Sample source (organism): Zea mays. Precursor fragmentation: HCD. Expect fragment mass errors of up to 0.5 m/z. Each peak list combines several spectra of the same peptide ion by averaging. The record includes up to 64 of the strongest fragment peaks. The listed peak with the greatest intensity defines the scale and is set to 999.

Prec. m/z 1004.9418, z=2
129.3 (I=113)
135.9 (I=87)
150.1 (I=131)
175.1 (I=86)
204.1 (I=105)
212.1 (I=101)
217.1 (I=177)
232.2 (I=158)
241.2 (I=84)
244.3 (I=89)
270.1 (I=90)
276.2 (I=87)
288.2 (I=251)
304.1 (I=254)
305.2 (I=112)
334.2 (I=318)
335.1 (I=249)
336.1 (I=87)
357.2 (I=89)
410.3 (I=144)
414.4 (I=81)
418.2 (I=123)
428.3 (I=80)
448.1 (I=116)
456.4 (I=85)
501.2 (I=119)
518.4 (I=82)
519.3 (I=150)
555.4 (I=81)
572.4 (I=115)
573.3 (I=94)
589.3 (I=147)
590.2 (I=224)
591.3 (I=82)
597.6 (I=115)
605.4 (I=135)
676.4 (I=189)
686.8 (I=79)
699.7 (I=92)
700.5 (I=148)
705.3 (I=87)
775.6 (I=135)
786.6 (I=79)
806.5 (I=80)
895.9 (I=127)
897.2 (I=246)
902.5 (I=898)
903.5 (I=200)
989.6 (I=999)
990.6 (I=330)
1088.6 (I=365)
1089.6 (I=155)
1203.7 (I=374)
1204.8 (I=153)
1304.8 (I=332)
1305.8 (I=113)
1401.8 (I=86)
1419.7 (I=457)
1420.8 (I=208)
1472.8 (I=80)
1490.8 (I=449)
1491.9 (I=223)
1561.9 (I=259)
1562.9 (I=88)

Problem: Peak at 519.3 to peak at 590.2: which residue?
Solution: The spacing comes out at 70.9. That corresponds to alanine (A), residue mass 71.0.

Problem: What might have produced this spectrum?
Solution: SEAC(+57.02)AADTDVSPEASELTR
ID confidence: confident

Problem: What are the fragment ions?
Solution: y1 (175.1), y2 (276.2), y4 (518.4), y5 (605.4), y6 (676.4), y8 (902.5), y9 (989.6), y10 (1088.6), y11 (1203.7), y12 (1304.8), y13 (1419.7), y14 (1490.8), y15 (1561.9), y17++ (897.2), b2 (217.1), b3 (288.2), b4 (448.1), b5 (519.3), b6 (590.2), b7 (705.3), b8 (806.5), y14-H2O (1472.8), b3-H2O (270.1), b5-H2O (501.2), b6-H2O (572.4), b6 iso1 (591.3), y8 iso1 (903.5), y9 iso1 (990.6), y10 iso1 (1089.6), y11 iso1 (1204.8), y12 iso1 (1305.8), y13 iso1 (1420.8), y14 iso1 (1491.9), y15 iso1 (1562.9)